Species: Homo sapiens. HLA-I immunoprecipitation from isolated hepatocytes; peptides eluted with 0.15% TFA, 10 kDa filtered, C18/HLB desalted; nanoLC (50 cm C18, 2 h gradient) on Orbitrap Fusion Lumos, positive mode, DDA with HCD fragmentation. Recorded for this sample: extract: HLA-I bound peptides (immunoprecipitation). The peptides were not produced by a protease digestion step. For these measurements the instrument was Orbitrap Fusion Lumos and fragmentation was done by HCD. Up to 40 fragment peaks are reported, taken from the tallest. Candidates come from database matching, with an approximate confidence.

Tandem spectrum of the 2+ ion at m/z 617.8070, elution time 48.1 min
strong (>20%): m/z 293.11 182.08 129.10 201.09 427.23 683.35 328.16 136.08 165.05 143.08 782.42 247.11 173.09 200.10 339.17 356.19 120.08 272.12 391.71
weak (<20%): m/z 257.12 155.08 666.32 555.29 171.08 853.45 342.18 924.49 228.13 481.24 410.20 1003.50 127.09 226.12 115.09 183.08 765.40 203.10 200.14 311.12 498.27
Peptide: AQQVQQVAAEY
Posterior probability: 0.99
Mods: none | Molecular formula: C53H83N15O19 | Calculated mass: 1233.5990 Da | Precursor error: +0.4 ppm | Intensity explained: 69% | Cleavages seen: 9 of 10 | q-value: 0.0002 | Protein's organism: Homo sapiens | Neutral mass: 1233.599 Da | Order not fixed by the main ion series: A1-Q2
What each peak is: 293.11 -> y2-H2O, 182.08 -> y1, 201.09 -> int. AE, 427.23 -> b4, 683.35 -> b6, 328.16 -> b3, 136.08 -> imm(Y), 143.08 -> int. AA, 782.42 -> b7, 173.09 -> int. AE-CO, 200.10 -> b2, 356.19 -> int. QQV, 272.12 -> int. AAE, 257.12 -> int. QQ, 666.32 -> b6-NH3, 555.29 -> b5, 853.45 -> b8, 924.49 -> b9, 228.13 -> int. QV, 410.20 -> b4-NH3, 115.09 -> int. AA-CO, 183.08 -> b2-NH3, 200.14 -> int. QV-CO, 311.12 -> y2